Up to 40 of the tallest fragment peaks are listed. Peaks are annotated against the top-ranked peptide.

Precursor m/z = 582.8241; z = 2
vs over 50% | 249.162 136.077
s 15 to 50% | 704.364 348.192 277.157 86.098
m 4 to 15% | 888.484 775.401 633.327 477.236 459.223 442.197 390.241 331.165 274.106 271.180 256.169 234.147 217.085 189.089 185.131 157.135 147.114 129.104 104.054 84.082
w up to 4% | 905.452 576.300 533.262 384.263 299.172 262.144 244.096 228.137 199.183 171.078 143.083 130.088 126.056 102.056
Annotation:
84.082 → immonium K-NH3
86.098 → immonium L/I
129.104 → y1-H2O
130.088 → y1-NH3
136.077 → immonium Y
147.114 → y1
157.135 → internal-IA-CO
185.131 → internal-IA
249.162 → a2
262.144 → y2
277.157 → b2
348.192 → b3
390.241 → y3
775.401 → b7
888.484 → y8
Interpretation: YIAGKQNKN[+0.9840]K
Estimated probability: 98%
Also possible: -
Modifications: deamidation on N9
Chemical formula: C51H85N15O16
Precursor mass error: +3.2 ppm
Share of listed intensity explained: 74%
Bonds covered: 5 of 9
Order not fixed by the main ion series: Y1-I2, G4-N7

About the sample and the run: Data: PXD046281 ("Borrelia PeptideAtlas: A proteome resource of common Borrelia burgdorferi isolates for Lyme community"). Material from Borreliella burgdorferi was analysed. Sample details: strain: B31; time: stationary phase; method: Q Exactive.